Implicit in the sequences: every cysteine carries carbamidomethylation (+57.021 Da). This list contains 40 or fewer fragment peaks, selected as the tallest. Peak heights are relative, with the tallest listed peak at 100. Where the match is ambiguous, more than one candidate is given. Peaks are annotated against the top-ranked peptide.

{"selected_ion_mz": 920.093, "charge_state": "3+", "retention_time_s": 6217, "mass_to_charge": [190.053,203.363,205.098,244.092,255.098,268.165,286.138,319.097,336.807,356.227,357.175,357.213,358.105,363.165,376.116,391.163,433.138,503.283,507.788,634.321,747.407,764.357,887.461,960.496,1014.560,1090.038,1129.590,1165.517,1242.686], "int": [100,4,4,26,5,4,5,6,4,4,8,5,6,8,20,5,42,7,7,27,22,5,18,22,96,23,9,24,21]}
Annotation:
y_4+	503.283
y_5+	634.321
y_6+	747.407
y_9+	1014.560
y_9++	507.788
y_10+	1129.590
y_11+	1242.686
y_19++	960.496
y_22++	1090.038
b_1+	190.053
b_2+	319.097
b_3+	376.116
b_4+	433.138
y_3-H2O+	356.227
y_3-NH3+	357.213
b_2-CH4SO+	255.098
b_3-H2O+	358.105
internal GF	205.098
internal EGG	244.092
internal PGL	268.165
internal EQV	357.175
internal EGGF	391.163
Candidates, best first:
1. (ac)-M(ox)EGGFGSDFGGSGSGKLDPGLIMEQVK (0.90)
Theoretical neutral mass: 2757.2626 Da | Source protein: Mitochondrial import inner membrane translocase subunit Tim13 (TIMM13, Q9Y5L4) | Protein positions: 1-27 | Taxon: Homo sapiens | Precursor neutral mass: 2757.257 Da | Residues whose order the peaks leave open: G6-D8, F9-K16, P19-L21, E24-K27

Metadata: Species of origin: Homo sapiens. The study measures proteins newly made in response to brain-derived neurotrophic factor by combining azidohomoalanine labelling and click-chemistry enrichment (BONCAT) with SILAC (BONLAC). These runs are HEK cell experiments, analysed as BONCAT-enriched and whole-lysate samples in forward and reverse (label swap) SILAC setups, each fractionated by HILIC. Sample conditions: material: cultured cells; fraction: HILIC fraction 11. Protein cleavage by trypsin. Fragmentation by HCD.